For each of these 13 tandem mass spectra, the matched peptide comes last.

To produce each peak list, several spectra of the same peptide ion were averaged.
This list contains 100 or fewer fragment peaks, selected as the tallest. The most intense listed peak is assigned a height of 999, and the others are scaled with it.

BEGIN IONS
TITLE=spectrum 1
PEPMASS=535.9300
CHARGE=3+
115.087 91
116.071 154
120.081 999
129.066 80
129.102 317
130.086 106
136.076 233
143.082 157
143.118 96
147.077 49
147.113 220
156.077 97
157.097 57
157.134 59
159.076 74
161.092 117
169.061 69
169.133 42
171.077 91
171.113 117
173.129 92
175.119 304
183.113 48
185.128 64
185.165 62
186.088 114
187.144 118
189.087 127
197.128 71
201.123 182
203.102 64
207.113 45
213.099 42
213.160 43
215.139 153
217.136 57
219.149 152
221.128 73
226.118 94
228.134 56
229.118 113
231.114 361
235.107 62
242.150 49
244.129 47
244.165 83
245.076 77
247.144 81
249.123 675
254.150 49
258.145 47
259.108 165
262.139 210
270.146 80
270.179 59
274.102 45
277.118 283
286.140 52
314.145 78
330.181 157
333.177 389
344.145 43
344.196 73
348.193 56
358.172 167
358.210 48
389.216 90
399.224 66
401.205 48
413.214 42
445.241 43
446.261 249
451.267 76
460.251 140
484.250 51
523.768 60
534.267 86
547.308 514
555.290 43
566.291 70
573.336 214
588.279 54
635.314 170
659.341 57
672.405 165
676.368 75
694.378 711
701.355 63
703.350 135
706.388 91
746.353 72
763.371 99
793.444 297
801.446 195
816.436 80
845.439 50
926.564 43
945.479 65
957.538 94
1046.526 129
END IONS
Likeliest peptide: EDVLTDGIQTFPDR - 0.90
Modifications: none
Peak identities: 175.119 [y1], 534.267 [y4], 635.314 [y5], 763.371 [y6], 245.076 [b2], 344.145 [b3], 746.353 [y6-NH3], 120.081 [Imm-F]

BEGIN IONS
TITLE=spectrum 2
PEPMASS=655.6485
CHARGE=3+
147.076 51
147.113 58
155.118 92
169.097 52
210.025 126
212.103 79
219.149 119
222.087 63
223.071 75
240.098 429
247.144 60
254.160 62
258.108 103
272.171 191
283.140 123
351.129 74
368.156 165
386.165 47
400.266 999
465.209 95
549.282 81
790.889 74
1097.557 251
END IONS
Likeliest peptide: EQQPANAEPEEQVDPRK - 0.90
Modifications: none
Peak identities: 147.113 [y1], 400.266 [y3], 1097.557 [y9], 549.282 [y9(2+)], 258.108 [b2], 386.165 [b3], 240.098 [b2-H2O], 368.156 [b3-H2O], 465.209 [b4-H2O], 169.097 [int. PA], 254.160 [int. PR], 283.140 [int. PAN]

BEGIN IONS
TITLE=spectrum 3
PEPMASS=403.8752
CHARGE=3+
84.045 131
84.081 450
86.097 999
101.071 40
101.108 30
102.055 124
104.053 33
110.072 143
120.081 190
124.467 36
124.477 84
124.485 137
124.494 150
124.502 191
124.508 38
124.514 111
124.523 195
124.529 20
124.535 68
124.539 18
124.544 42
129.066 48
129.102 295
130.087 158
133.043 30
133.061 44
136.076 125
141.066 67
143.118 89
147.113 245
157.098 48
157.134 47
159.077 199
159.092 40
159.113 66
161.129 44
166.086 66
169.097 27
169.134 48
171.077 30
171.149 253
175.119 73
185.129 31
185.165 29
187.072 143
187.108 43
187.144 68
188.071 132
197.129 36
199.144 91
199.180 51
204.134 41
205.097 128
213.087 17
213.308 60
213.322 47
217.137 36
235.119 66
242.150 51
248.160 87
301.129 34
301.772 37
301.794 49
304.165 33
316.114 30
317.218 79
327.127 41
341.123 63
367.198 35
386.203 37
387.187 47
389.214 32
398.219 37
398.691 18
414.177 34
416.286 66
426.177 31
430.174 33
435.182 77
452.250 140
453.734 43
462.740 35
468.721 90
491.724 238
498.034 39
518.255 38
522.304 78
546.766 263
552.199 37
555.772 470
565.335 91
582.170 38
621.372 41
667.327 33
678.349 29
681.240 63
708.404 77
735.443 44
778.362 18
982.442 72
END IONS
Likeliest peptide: EGVESSVTVFR - 0.90
Modifications: none
Peak identities: 175.119 [y1], 522.304 [y4], 621.372 [y5], 708.404 [y6], 398.219 [y7(2+)], 462.740 [y8(2+)], 187.072 [b2], 389.214 [y7-H2O(2+)], 453.734 [y8-H2O(2+)], 102.055 [a1], 159.077 [a2], 84.045 [Imm-E-H2O], 120.081 [Imm-F]

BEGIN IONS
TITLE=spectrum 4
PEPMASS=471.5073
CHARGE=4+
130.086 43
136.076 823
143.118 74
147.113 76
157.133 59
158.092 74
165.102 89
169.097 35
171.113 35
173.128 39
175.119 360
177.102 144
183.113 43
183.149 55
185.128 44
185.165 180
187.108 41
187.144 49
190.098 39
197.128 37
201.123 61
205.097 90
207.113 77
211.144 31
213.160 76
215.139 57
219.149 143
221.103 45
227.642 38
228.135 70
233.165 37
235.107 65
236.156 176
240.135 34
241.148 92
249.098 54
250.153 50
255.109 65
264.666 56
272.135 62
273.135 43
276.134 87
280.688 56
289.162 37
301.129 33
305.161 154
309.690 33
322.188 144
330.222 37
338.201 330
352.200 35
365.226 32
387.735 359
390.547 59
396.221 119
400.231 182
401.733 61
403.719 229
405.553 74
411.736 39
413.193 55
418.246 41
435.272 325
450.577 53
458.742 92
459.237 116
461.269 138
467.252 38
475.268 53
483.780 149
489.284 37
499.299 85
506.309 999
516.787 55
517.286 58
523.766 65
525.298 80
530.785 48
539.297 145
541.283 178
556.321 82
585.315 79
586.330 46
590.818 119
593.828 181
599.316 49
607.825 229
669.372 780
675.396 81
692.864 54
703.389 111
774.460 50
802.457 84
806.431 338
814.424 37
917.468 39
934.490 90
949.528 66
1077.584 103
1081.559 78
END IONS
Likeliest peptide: DRKVGFVFQHYALFR - 0.99
Modifications: none
Peak identities: 175.119 [y1], 322.188 [y2], 435.272 [y3], 506.309 [y4], 669.372 [y5], 806.431 [y6], 403.719 [y6(2+)], 934.490 [y7], 1081.559 [y8], 541.283 [y8(2+)], 590.818 [y9(2+)], 692.864 [y11(2+)], 272.135 [b2], 400.231 [b3], 499.299 [b4], 250.153 [b4(2+)], 556.321 [b5], 703.389 [b6], 352.200 [b6(2+)], 802.457 [b7], 401.733 [b7(2+)], 949.528 [b8], 475.268 [b8(2+)], 1077.584 [b9], 539.297 [b9(2+)], 607.825 [b10(2+)], 405.553 [b10(3+)], 158.092 [y1-NH3], 305.161 [y2-NH3], 418.246 [y3-NH3], 489.284 [y4-NH3], 917.468 [y7-NH3], 459.237 [y7-NH3(2+)], 255.109 [b2-NH3], 241.148 [b4-H2O(2+)], 530.785 [b9-NH3(2+)], 599.316 [b10-NH3(2+)], 675.396 [a6], 774.460 [a7], 467.252 [precursor-NH3(4+)], 157.133 [int. AL-CO], 177.102 [int. GF-CO], 185.128 [int. AL], 205.097 [int. GF], 207.113 [int. YA-CO], 235.107 [int. YA], 273.135 [int. HY-CO], 276.134 [int. FQ], 301.129 [int. HY], 413.193 [int. FQH], 136.076 [Imm-Y]

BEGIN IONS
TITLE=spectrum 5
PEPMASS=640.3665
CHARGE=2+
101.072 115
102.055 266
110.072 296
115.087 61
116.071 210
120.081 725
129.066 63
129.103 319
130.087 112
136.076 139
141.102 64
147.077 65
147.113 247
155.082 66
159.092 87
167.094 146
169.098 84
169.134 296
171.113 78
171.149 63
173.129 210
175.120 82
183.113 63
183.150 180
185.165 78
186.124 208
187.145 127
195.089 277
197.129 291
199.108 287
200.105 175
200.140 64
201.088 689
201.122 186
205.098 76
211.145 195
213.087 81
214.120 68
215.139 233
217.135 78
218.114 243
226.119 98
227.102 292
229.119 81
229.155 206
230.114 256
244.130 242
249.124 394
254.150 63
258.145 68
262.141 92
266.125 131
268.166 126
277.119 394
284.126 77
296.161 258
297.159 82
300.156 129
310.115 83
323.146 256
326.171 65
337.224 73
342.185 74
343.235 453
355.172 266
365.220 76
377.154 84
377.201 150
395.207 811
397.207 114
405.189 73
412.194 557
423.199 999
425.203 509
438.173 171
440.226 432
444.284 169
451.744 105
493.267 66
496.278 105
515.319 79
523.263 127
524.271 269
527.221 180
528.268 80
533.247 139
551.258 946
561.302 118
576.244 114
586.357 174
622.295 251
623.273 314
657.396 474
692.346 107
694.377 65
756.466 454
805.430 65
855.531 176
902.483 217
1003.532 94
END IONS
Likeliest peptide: E[Glu->pyro-Glu]LAEVVAAATPVK - 0.99
Modifications: cyclisation to pyroglutamate on E1
Peak identities: 147.113 [y1], 343.235 [y3], 444.284 [y4], 515.319 [y5], 586.357 [y6], 657.396 [y7], 756.466 [y8], 855.531 [y9], 296.161 [b3], 425.203 [b4], 524.271 [b5], 694.377 [b7], 129.103 [y1-H2O], 130.087 [y1-NH3], 229.155 [y2-NH3], 197.129 [a2], 268.166 [a3], 397.207 [a4], 496.278 [a5], 102.055 [Imm-E]

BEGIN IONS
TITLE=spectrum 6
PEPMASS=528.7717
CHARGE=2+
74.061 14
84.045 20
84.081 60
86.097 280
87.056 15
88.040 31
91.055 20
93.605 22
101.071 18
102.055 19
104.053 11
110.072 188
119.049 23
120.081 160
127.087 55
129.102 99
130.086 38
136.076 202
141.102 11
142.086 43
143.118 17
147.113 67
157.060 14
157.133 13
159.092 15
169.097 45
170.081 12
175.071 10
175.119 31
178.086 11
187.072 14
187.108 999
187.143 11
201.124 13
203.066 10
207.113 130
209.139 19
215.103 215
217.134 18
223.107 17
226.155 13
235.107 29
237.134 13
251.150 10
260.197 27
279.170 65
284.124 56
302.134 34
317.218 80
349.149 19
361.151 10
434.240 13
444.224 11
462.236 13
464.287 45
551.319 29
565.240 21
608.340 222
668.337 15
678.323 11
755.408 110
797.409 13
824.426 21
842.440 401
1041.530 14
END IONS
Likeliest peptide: DVSFGSFGLK - 0.99
Modifications: none
Peak identities: 147.113 [y1], 260.197 [y2], 317.218 [y3], 464.287 [y4], 551.319 [y5], 608.340 [y6], 755.408 [y7], 842.440 [y8], 215.103 [b2], 302.134 [b3], 129.102 [y1-H2O], 130.086 [y1-NH3], 824.426 [y8-H2O], 284.124 [b3-H2O], 88.040 [a1], 187.108 [a2], 207.113 [int. SF-CO], 235.107 [int. SF], 349.149 [int. GSFG], 84.081 [Imm-K-NH3], 86.097 [Imm-L/I], 120.081 [Imm-F]

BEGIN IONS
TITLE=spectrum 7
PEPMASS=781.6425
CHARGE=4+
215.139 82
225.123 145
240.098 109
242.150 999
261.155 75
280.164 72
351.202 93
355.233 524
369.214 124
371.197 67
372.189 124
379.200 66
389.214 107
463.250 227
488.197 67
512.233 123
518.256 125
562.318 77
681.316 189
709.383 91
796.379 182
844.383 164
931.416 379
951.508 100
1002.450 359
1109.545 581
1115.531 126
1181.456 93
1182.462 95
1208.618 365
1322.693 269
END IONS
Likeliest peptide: EATIDVNALAAKQPVTEQEIASYYEQNK - 0.90
Modifications: none
Peak identities: 261.155 [y2], 389.214 [y3], 518.256 [y4], 681.316 [y5], 844.383 [y6], 931.416 [y7], 1002.450 [y8], 1115.531 [y9], 372.189 [y3-NH3], 512.233 [b5-H2O], 796.379 [b8-H2O], 371.197 [int. QEI], 488.197 [int. TEQE]

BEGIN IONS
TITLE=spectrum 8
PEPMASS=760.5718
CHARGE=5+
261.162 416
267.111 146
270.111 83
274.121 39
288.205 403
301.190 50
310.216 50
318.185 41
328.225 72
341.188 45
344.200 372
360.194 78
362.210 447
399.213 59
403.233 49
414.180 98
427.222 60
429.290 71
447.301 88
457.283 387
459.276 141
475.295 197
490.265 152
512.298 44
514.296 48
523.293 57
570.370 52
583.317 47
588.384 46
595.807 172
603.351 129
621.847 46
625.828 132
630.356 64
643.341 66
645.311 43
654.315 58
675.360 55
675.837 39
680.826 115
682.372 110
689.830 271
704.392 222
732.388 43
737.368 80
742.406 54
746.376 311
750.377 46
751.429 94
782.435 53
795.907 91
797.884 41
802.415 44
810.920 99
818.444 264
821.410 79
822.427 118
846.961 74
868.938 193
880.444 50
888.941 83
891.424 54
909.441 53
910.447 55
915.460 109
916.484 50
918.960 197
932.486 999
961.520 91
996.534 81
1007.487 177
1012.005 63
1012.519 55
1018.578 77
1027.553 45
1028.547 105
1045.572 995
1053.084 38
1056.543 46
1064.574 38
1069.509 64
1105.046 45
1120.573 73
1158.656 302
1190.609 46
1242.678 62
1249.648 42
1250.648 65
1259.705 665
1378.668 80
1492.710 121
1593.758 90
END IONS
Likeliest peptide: EHFFGKYPETAALVADWTDEQIWALNRGGHDPK - 0.90
Modifications: none
Peak identities: 880.444 [y8], 1064.574 [y10], 1250.648 [y11], 625.828 [y11(2+)], 682.372 [y12(2+)], 810.920 [y14(2+)], 918.960 [y16(2+)], 1012.005 [y17(2+)], 1069.509 [y18(2+)], 1105.046 [y19(2+)], 267.111 [b2], 414.180 [b3], 746.376 [b6], 909.441 [b7], 654.315 [b11(2+)], 1378.668 [b12], 689.830 [b12(2+)], 795.907 [b14(2+)], 888.941 [b16(2+)], 341.188 [y3-H2O], 802.415 [y14-NH3(2+)], 910.447 [y16-NH3(2+)], 891.424 [b7-H2O], 645.311 [b11-H2O(2+)], 680.826 [b12-H2O(2+)], 737.368 [b13-H2O(2+)], 822.427 [b15-H2O(2+)], 583.317 [int. PETAAL], 1012.519 [y17(2+) 13C]

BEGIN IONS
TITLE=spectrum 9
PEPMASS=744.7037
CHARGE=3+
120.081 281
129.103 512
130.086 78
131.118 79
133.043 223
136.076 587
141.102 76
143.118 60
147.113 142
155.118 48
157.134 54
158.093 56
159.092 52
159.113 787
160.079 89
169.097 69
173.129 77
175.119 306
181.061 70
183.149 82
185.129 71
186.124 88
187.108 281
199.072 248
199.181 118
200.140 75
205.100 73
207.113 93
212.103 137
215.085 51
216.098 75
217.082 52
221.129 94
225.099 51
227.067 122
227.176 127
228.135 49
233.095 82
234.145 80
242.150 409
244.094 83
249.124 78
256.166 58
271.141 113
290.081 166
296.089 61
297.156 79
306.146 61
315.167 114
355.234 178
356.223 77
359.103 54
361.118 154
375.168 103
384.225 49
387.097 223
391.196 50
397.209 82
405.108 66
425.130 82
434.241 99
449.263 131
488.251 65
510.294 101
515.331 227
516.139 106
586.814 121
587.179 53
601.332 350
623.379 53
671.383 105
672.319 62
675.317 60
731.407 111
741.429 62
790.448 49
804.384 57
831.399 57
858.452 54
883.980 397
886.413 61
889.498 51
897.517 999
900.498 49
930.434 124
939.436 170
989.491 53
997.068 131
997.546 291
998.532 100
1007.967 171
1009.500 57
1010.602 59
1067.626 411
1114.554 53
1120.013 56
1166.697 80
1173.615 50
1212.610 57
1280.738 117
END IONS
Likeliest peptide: EDC[Carbamidomethyl]EAFTVNVGIPAKPISER - 0.90
Modifications: carbamidomethylation on C3
Peak identities: 175.119 [y1], 391.196 [y3], 601.332 [y5], 897.517 [y8], 449.263 [y8(2+)], 1010.602 [y9], 1067.626 [y10], 1166.697 [y11], 1280.738 [y12], 405.108 [b3], 158.093 [y1-NH3], 227.067 [b2-H2O], 387.097 [b3-H2O], 516.139 [b4-H2O], 587.179 [b5-H2O], 217.082 [a2], 271.141 [int. NVG], 297.156 [int. TVN-H2O], 315.167 [int. TVN], 361.118 [int. C[Carbamidomethyl]EA], 384.225 [int. NVGI], 120.081 [Imm-F], 133.043 [Imm-C(cam)]

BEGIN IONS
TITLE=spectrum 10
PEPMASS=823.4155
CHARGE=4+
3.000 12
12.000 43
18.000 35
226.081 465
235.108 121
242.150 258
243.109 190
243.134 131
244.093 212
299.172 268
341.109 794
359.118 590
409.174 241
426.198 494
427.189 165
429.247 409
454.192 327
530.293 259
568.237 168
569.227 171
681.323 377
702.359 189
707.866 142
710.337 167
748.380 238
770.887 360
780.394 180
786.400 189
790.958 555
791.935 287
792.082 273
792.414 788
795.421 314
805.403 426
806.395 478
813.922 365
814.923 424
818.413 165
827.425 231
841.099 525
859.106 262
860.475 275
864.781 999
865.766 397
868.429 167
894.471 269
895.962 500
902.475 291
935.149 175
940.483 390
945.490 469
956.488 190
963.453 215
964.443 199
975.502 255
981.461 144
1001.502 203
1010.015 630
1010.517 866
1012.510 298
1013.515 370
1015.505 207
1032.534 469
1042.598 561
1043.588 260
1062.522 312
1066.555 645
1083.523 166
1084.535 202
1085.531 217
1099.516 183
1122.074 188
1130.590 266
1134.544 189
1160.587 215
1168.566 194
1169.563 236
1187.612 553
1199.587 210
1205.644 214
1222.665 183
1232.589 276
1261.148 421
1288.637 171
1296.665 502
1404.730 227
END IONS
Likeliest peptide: ENDINIAFNQLEVHLHNEKGDEVTEVKR - 0.99
Modifications: none
Peak identities: 860.475 [y7], 975.502 [y8], 1032.534 [y9], 702.359 [y12(2+)], 770.887 [y13(2+)], 827.425 [y14(2+)], 895.962 [y15(2+)], 945.490 [y16(2+)], 1010.015 [y17(2+)], 1066.555 [y18(2+)], 1130.590 [y19(2+)], 1187.612 [y20(2+)], 792.082 [y20(3+)], 1261.148 [y21(2+)], 841.099 [y21(3+)], 1296.665 [y22(2+)], 864.781 [y22(3+)], 902.475 [y23(3+)], 940.483 [y24(3+)], 244.093 [b2], 359.118 [b3], 1001.502 [b17(2+)], 1015.505 [y9-NH3], 818.413 [y14-H2O(2+)], 1122.074 [y19-NH3(2+)], 226.081 [b2-H2O], 341.109 [b3-H2O], 454.192 [b4-H2O], 568.237 [b5-H2O], 569.227 [b5-NH3], 681.323 [b6-H2O], 242.150 [int. QL], 243.109 [int. NQ], 243.134 [int. LE], 299.172 [int. NIA], 1010.517 [y17(2+) 13C]

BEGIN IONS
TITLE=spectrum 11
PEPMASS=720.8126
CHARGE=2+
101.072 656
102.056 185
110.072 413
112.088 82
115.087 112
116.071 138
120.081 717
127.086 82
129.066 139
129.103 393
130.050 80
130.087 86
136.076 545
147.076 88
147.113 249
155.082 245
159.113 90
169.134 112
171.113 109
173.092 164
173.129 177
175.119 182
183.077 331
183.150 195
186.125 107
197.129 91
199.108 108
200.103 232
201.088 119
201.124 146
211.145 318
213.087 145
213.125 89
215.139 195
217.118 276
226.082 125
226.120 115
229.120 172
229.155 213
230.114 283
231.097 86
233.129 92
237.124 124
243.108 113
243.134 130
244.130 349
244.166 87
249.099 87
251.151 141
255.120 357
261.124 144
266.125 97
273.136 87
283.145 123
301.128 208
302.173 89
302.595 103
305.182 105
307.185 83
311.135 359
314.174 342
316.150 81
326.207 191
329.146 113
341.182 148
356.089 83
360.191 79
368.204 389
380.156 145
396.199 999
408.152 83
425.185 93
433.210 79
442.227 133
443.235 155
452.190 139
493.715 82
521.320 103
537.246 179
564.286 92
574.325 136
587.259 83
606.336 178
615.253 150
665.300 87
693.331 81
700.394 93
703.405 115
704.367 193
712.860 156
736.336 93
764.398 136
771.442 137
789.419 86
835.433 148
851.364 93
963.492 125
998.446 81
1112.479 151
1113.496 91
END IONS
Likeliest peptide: EAQNFDAQHYFA - 0.99
Modifications: none
Peak identities: 237.124 [y2], 537.246 [y4], 665.300 [y5], 736.336 [y6], 851.364 [y7], 998.446 [y8], 1112.479 [y9], 201.088 [b2], 329.146 [b3], 183.077 [b2-H2O], 311.135 [b3-H2O], 425.185 [b4-H2O], 102.056 [a1], 173.092 [a2], 452.190 [int. DAQH], 101.072 [Imm-Q], 110.072 [Imm-H], 120.081 [Imm-F], 136.076 [Imm-Y], 1113.496 [y9 13C]

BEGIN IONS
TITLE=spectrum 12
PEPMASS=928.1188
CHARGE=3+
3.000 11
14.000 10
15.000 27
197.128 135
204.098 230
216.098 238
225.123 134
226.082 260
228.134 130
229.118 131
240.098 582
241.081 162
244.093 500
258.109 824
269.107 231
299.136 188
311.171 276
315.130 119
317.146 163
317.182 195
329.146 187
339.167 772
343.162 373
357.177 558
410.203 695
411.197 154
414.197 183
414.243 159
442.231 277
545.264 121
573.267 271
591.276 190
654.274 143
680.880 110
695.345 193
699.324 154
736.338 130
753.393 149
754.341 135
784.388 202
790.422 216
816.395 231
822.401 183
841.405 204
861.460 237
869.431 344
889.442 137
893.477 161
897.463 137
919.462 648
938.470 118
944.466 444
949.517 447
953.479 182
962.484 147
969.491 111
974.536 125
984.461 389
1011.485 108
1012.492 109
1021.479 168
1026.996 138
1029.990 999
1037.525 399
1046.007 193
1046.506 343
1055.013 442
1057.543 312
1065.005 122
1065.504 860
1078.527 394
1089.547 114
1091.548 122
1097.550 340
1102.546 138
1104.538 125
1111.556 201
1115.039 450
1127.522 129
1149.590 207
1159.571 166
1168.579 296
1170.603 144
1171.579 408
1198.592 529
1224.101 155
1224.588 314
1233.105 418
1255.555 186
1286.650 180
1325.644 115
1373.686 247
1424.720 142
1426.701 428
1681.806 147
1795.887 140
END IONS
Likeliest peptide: EQVAYYKEDEKGQILQEGIN[Deamidated]ELGAG - 0.90
Modifications: deamidation on N20
Peak identities: 204.098 [y3], 317.182 [y4], 258.109 [b2], 357.177 [b3], 591.276 [b5], 754.341 [b6], 1011.485 [b8], 1255.555 [b10], 1681.806 [b14], 841.405 [b14(2+)], 1055.013 [b18(2+)], 1111.556 [b19(2+)], 240.098 [b2-H2O], 241.081 [b2-NH3], 339.167 [b3-H2O], 410.203 [b4-H2O], 573.267 [b5-H2O], 736.338 [b6-H2O], 889.442 [b15-NH3(2+)], 1046.007 [b18-H2O(2+)], 1046.506 [b18-NH3(2+)], 1102.546 [b19-H2O(2+)], 1224.588 [b21-H2O(2+)], 315.130 [int. QEG], 1012.492 [b8 13C]

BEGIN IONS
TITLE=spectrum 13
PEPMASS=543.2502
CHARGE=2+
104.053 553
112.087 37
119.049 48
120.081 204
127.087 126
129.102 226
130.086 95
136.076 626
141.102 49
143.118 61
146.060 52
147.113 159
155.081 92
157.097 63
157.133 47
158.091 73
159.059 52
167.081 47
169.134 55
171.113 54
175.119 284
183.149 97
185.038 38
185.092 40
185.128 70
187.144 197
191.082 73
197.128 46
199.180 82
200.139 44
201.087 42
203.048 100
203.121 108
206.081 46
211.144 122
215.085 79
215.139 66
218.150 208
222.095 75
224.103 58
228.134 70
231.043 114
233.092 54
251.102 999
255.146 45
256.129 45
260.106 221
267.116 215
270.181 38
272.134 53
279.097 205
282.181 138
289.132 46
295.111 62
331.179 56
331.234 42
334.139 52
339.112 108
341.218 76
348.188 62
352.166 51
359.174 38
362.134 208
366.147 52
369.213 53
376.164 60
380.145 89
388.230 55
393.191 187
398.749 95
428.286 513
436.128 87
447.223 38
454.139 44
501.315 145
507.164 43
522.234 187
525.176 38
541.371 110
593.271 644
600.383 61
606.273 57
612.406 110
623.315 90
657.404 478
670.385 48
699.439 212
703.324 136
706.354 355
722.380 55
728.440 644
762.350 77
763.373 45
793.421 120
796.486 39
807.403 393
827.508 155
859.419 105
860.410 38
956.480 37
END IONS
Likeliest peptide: DYTLAESMR - 0.99
Modifications: none
Peak identities: 175.119 [y1], 393.191 [y3], 522.234 [y4], 593.271 [y5], 706.354 [y6], 807.403 [y7], 279.097 [b2], 380.145 [b3], 158.091 [y1-NH3], 289.132 [y2-NH3], 376.164 [y3-NH3], 362.134 [b3-H2O], 251.102 [a2], 104.053 [Imm-M], 112.087 [Imm-R-NH3], 136.076 [Imm-Y]

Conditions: organism=Escherichia coli. Fragmentation used: HCD.